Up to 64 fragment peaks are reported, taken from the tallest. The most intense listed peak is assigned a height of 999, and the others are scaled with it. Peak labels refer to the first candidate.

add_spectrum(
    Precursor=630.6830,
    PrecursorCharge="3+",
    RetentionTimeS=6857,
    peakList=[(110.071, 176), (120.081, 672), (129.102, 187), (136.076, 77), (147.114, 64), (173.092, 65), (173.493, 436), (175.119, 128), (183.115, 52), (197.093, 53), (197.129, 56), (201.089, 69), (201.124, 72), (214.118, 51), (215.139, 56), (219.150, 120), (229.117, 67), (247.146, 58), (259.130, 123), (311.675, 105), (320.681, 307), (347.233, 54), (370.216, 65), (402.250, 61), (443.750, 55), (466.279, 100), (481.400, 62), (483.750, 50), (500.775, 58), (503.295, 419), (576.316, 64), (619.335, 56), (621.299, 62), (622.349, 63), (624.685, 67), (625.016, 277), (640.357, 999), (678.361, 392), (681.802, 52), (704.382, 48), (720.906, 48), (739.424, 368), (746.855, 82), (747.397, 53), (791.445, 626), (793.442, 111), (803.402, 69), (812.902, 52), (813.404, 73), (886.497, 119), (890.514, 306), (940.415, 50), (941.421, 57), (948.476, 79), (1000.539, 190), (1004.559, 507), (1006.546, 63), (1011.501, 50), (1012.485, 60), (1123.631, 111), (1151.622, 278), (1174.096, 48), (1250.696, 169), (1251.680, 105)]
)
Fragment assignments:
175.12	y1+ +R
402.25	y3+ +NL
503.30	y4+ +T
640.36	y5+ +H
320.68	y5++
739.42	y6+ +V
370.22	y6++
886.50	y7+ +F
443.75	y7++
1000.54	y8+ +N
500.78	y8++
197.09	b2+ +(fo)-AP
466.28	b4+ +IR
678.36	b6+ +PD
791.45	b7+ +I
890.51	b8+ +V
1004.56	b9+ +N
1151.62	b10+ +F
576.32	b10++
1250.70	b11+ +V
622.35	y5-H2O+
311.68	y5-H2O++
704.38	y12-NH3++
1123.63	a10+
624.69	parent-H2O+++
625.02	parent-NH3+++
201.12	internal DI-CO
214.12	internal VN
219.15	internal FV-CO
229.12	internal DI
247.15	internal FV
110.07	immonium H
120.08	immonium F
Best match: (fo)-APIRPDIVNFVHTNLR [0.70] / other [0.30]

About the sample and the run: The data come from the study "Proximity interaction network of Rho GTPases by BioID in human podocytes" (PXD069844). Biological source: Homo sapiens. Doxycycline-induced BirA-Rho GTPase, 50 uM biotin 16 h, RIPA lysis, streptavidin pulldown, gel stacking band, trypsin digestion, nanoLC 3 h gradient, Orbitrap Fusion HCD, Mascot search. Experimental condition: material: immortalized podocytes, streptavidin pulldown; treatment: BioID bait Rac1; genotype: nucleotide-free mutant. Digestion was done with trypsin. The measurements were made on Orbitrap Fusion.